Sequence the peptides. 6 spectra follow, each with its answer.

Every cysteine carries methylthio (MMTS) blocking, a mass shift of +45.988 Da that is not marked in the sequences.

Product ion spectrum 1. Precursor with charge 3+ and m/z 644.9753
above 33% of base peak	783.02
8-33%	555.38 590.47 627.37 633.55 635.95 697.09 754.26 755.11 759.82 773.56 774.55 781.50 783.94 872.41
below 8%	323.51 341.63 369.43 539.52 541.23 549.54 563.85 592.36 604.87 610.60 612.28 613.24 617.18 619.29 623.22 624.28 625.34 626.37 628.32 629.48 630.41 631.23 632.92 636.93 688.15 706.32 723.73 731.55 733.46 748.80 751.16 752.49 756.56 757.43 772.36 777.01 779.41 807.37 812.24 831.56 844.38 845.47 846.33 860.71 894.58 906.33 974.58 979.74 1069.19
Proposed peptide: [Gln->pyro-Glu]-QGTVGDVNTDRPGMFDLK
Reliability: 90%
PTMs: cyclisation to pyroglutamate on the N-terminus | Molecular formula: C82H129N23O29S | Monoisotopic mass: 1931.9047 Da | Cleavages seen: 4 of 17 | Organism: Bemisia tabaci | Order not fixed by the main ion series: Q1-V4, G5-D6, V7-N8, T9-R11, P12-K18
Ion assignments: 807.37 (y7), 590.47 (y10²⁺), 697.09 (y12²⁺), 783.02 (y14²⁺), 541.23 (b6), 754.26 (b8), 563.85 (b11²⁺)

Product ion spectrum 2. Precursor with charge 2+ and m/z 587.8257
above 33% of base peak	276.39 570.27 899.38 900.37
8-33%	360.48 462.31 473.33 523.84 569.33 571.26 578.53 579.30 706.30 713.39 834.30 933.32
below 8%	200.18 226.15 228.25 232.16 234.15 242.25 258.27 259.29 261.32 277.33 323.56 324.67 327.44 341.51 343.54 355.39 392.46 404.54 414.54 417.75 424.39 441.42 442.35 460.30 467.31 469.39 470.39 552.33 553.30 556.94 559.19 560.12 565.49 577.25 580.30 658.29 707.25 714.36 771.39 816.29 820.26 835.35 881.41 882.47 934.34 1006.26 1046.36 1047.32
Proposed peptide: KLVKEDADTR
Reliability: 99%
PTMs: none | Molecular formula: C49H87N15O18 | Monoisotopic mass: 1173.6354 Da | Cleavages seen: 7 of 9 | Organism: Bemisia tabaci | Order not fixed by the main ion series: A7-D8, T9-R10
Ion assignments: 276.39 (y2), 462.31 (y4), 577.25 (y5), 706.30 (y6), 834.30 (y7), 933.32 (y8), 523.84 (y9²⁺), 242.25 (b2), 469.39 (b4), 713.39 (b6), 899.38 (b8), 559.19 (y5-H2O), 816.29 (y7-H2O), 881.41 (b8-H2O), 882.47 (b8-NH3), 441.42 (a4), 578.53 (p-H2O²⁺), 707.25 (y6+i), 714.36 (b6+i), 835.35 (y7+i), 900.37 (b8+i), 934.34 (y8+i)

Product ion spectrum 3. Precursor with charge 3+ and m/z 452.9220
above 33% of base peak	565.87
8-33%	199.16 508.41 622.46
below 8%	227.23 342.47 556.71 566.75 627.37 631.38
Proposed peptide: LLDPSTVSHLFK
Reliability: 90%
PTMs: none | Molecular formula: C63H101N15O18 | Monoisotopic mass: 1355.7449 Da | Cleavages seen: 5 of 11 | Organism: Bemisia tabaci | Order not fixed by the main ion series: P4-T6, S8-K12
Ion assignments: 631.38 (y5), 508.41 (y9²⁺), 565.87 (y10²⁺), 622.46 (y11²⁺), 227.23 (b2), 342.47 (b3), 627.37 (b6), 199.16 (a2)

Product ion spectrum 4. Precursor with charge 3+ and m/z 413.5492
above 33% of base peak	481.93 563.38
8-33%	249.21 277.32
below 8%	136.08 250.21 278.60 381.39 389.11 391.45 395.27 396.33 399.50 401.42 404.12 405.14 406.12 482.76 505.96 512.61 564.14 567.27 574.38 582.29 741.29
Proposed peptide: IYGESDEAVKK
Reliability: 90%
PTMs: none | Molecular formula: C54H87N13O20 | Monoisotopic mass: 1237.6190 Da | Cleavages seen: 3 of 10 | Organism: Bemisia tabaci | Order not fixed by the main ion series: G3-D6, E7-K11
Ion assignments: 574.38 (y5), 481.93 (y9²⁺), 563.38 (y10²⁺), 277.32 (b2), 249.21 (a2), 136.08 (immonium Y)

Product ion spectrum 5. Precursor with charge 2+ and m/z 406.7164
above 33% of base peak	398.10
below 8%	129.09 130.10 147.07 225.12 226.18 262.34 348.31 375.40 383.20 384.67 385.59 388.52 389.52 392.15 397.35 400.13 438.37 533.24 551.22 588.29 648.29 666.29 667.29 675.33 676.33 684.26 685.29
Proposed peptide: HSNVLDK
Reliability: 99%
PTMs: none | Molecular formula: C34H57N11O12 | Monoisotopic mass: 811.4188 Da | Cleavages seen: 5 of 6 | Organism: Bemisia tabaci | Order not fixed by the main ion series: N3-V4
Ion assignments: 147.07 (y1), 588.29 (y5), 675.33 (y6), 438.37 (b4), 551.22 (b5), 666.29 (b6), 648.29 (b6-H2O), 398.10 (p-H2O²⁺), 667.29 (b6+i), 676.33 (y6+i)

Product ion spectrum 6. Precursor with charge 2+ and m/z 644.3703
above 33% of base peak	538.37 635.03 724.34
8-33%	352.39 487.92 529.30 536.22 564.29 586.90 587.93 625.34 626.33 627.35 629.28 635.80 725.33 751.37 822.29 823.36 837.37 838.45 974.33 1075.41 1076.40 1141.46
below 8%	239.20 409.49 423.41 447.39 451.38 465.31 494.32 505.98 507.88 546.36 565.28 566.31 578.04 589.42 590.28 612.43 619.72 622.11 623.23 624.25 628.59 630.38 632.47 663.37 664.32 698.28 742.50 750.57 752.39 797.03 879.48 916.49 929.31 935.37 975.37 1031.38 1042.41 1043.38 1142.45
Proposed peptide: IVTHLVSEYVK
Reliability: 99%
PTMs: none | Molecular formula: C60H98N14O17 | Monoisotopic mass: 1286.7234 Da | Cleavages seen: 10 of 10 | Organism: Bemisia tabaci | Order not fixed by the main ion series: none
Ion assignments: 625.34 (y5), 724.34 (y6), 837.37 (y7), 974.33 (y8), 487.92 (y8²⁺), 1075.41 (y9), 587.93 (y10²⁺), 451.38 (b4), 564.29 (b5), 663.37 (b6), 750.57 (b7), 879.48 (b8), 1042.41 (b9), 1141.46 (b10), 529.30 (y9-H2O²⁺), 546.36 (b5-H2O), 536.22 (a5), 538.37 (y4 or y9²⁺), 635.03 (p-H2O²⁺), 565.28 (b5+i), 725.33 (y6+i), 838.45 (y7+i), 975.37 (y8+i), 1043.38 (b9+i), 1076.40 (y9+i), 1142.45 (b10+i)

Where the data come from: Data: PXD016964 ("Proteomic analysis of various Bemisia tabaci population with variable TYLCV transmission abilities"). Material from Bemisia tabaci was analysed. Sample details: material: whole adult insects; medium: cotton seedlings. Proteolysis was carried out with trypsin. Acquired on LTQ Orbitrap Velos. Fragment masses are of low resolution, good to about 0.5 m/z.